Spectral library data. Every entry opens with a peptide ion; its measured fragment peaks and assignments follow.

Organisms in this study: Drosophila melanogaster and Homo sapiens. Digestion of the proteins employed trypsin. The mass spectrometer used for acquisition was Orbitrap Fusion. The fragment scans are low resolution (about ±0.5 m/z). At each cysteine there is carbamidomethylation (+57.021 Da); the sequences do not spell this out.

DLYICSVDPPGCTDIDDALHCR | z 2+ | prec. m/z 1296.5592
(136.15, 13)[imm(Y)] (175.09, 5)[y1] (201.17, 5)[a2] (202.05, 4) (229.13, 13)[b2] (248.08, 4) (274.10, 4) (335.07, 5)[y2] (347.04, 7) (392.04, 29)[b3]
(393.02, 8)[b3 13C] (461.07, 4) (462.09, 12) (472.07, 5)[y3] (473.00, 4) (505.24, 10)[b4] (530.20, 4) (559.81, 4) (656.16, 11)[y5] (657.32, 6)[y5 13C]
(665.20, 5)[b5] (716.42, 6) (752.21, 4)[b6] (765.35, 8)[y13²⁺] (771.27, 8)[y6] (805.24, 12)[y14-H2O²⁺ or y14-NH3²⁺] (814.01, 100)[y14²⁺] (814.98, 19) (853.18, 5) (856.27, 5)
(871.41, 4)[y15²⁺] (886.25, 4)[y7] (927.32, 5) (966.12, 6) (972.26, 3) (999.32, 5)[y8] (1000.48, 5) (1114.35, 4)[y9] (1214.39, 10) (1215.70, 9)[y10]
Posterior probability: 99%

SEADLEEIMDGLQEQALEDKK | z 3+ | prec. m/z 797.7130
(126.12, 13) (129.06, 18)[y1-H2O] (136.11, 12) (154.06, 13) (171.14, 17) (189.10, 91)[a2] (217.07, 100)[b2] (243.15, 16) (259.05, 12) (275.17, 23)[y2]
(288.13, 32)[b3] (300.14, 12) (358.11, 13) (372.18, 22)[y3-H2O] (385.09, 14)[b4-H2O] (390.21, 13)[y3] (403.13, 26)[b4] (487.12, 15) (516.17, 13)[b5] (519.18, 16)[y4]
(558.13, 16)[b10-H2O²⁺] (629.97, 22)[y11²⁺] (632.22, 17)[y5] (687.38, 17)[y12²⁺] (703.30, 15)[y6] (752.93, 27)[y13²⁺] (809.45, 30)[y14²⁺] (831.42, 12)[y7] (865.48, 14) (874.10, 38)[y15²⁺]
(929.58, 16)[y16-H2O²⁺] (938.52, 50)[y16²⁺] (939.36, 19) (960.35, 20)[y8] (995.12, 27)[y17²⁺] (996.00, 11) (1052.66, 29)[y18²⁺] (1053.51, 15) (1088.21, 69)[y19²⁺] (1089.14, 31)
Posterior probability: 99%

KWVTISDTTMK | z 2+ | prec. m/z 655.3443
(110.22, 11) (120.05, 19) (129.09, 100)[y1-H2O] (130.10, 24) (136.02, 20) (147.10, 24)[y1] (157.07, 14) (159.03, 28)[imm(W)] (175.07, 14) (183.12, 15)
(235.09, 13) (258.11, 17) (270.09, 12) (272.15, 19) (283.21, 12) (284.11, 12) (285.11, 13) (298.14, 25)[b2-NH3 or y5²⁺] (315.17, 14)[b2] (379.14, 10)[y3]
(414.11, 13)[b3] (456.47, 10) (480.19, 28)[y4] (589.26, 13) (637.89, 10) (646.47, 25)[prec-H2O²⁺] (682.24, 23)[y6] (683.26, 10)[y6 13C] (699.39, 10) (775.21, 14)
(795.27, 17)[y7] (853.40, 11) (896.32, 44)[y8] (897.29, 18)[y8 13C] (959.39, 14) (995.38, 50)[y9] (996.37, 22)[y9 13C] (1020.41, 12) (1181.42, 22)[y10] (1182.42, 12)[y10 13C]
Posterior probability: 99%

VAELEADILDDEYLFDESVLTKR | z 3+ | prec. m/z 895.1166
(120.03, 68)[imm(F)] (129.09, 47) (136.05, 70)[imm(Y)] (143.10, 39)[a2] (147.07, 37) (171.06, 100)[b2] (175.07, 32)[y1] (183.07, 46) (201.08, 45) (215.18, 44)
(243.04, 52) (245.06, 35) (272.05, 37)[a3] (300.07, 70)[b3] (314.14, 43) (413.12, 38)[b4] (429.19, 44) (474.23, 35) (514.13, 36) (517.20, 34)[y4]
(740.12, 32) (745.93, 38) (750.42, 39)[y12²⁺] (779.40, 48) (831.00, 32) (886.37, 33) (892.36, 31) (910.40, 36) (921.98, 81)[y15²⁺] (948.50, 42)
(951.51, 38) (978.52, 41)[y16²⁺] (1044.63, 36) (1071.78, 59)[y18²⁺] (1083.38, 32) (1088.31, 31) (1126.99, 48) (1136.19, 51)[y19²⁺] (1192.97, 37)[y20²⁺] (1207.46, 53)[y10]
Posterior probability: 99%

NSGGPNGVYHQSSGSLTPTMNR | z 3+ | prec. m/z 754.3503
(129.14, 19) (156.97, 15)[y1-H2O] (174.06, 33)[a2] (175.05, 14)[y1] (202.02, 35)[b2] (212.13, 14) (259.08, 12)[b3] (309.69, 18)[y5²⁺] (360.20, 17)[y6²⁺] (521.11, 12)[y4]
(618.19, 100)[y5] (619.21, 26)[y5 13C] (640.88, 10) (643.27, 15)[b13²⁺] (649.22, 12)[y18³⁺] (684.10, 10) (690.46, 11) (705.71, 14) (709.00, 13) (719.26, 41)[y6]
(720.24, 13)[y6 13C] (721.91, 34) (729.31, 11) (737.14, 10) (745.88, 22) (747.92, 12) (748.86, 10) (790.07, 15)[y14²⁺] (868.06, 26)[y16²⁺] (919.37, 10)[y8]
(924.88, 11)[y17²⁺] (973.40, 32)[y18²⁺] (974.28, 12) (976.30, 14)[y9] (1001.66, 16) (1002.40, 18)[y19²⁺] (1021.58, 18)[y20-H2O²⁺] (1030.45, 58)[y20²⁺] (1031.40, 15) (1150.46, 19)[y11]
Posterior probability: 99%